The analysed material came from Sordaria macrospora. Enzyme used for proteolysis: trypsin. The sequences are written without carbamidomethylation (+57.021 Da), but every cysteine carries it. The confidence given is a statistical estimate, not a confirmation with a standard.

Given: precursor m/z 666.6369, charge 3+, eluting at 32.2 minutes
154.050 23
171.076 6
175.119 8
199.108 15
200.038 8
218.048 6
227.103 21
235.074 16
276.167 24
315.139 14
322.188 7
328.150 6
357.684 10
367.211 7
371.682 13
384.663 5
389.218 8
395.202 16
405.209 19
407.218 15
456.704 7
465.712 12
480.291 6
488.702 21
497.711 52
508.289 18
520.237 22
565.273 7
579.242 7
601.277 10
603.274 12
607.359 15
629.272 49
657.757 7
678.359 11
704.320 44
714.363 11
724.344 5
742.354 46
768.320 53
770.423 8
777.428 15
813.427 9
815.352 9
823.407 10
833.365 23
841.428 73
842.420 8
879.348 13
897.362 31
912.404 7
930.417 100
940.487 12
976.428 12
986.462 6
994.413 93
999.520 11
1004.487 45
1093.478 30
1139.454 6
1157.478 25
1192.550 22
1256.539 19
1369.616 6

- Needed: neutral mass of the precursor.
  The expression (m/z − 1.00728) × 3 evaluates to 1996.889 Da.

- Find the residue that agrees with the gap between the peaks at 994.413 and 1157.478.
  Subtraction gives 163.065, which matches the residue mass of tyrosine (Y) (163.063).

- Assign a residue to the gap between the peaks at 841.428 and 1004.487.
  The residue mass of tyrosine (Y) is 163.063, which matches the gap of 163.059.

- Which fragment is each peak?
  {"y1": 175.119, "y2": 276.167, "y3": 405.209, "y4": 520.237, "y6": 768.320, "y6++": 384.663, "y7": 897.362, "y8": 994.413, "y8++": 497.711, "y9": 1157.478, "y9++": 579.242, "y10": 1256.539, "b2": 235.074, "b6": 629.272, "b6++": 315.139, "b7": 742.354, "b7++": 371.682, "b8": 841.428, "b9": 1004.487, "y5-CH4SO": 603.274, "y6-CH4SO": 704.320, "y7-CH4SO": 833.365, "y7-H2O": 879.348, "y8-CH4SO": 930.417, "y8-CH4SO++": 465.712, "y8-H2O++": 488.702, "y9-CH4SO": 1093.478, "y10-CH4SO": 1192.550, "b2-CH4SO": 171.076, "b6-CH4SO": 565.273, "b7-CH4SO": 678.359, "b7-H2O": 724.344, "b8-CH4SO": 777.428, "b8-H2O": 823.407, "b9-CH4SO": 940.487, "a6": 601.277, "a7": 714.363, "a8": 813.427, "int(PE-CO)": 199.108, "int(PE)": 227.103, "int(AHI)": 322.188, "int(PET)": 328.150, "int(SVAH)": 395.202}

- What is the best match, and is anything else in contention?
  SM(ox)SVAHIVYPETM(ox)DETR
Confidence in the match: confident, 99%

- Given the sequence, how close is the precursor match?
  With a calculated m/z of 666.6363, the error comes to +0.9 ppm.

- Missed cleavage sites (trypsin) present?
  No, none.

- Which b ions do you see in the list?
  b2, b6, b7, b8 and b9.

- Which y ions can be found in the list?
  y1, y2, y3, y4, y6, y7, y8, y9 and y10.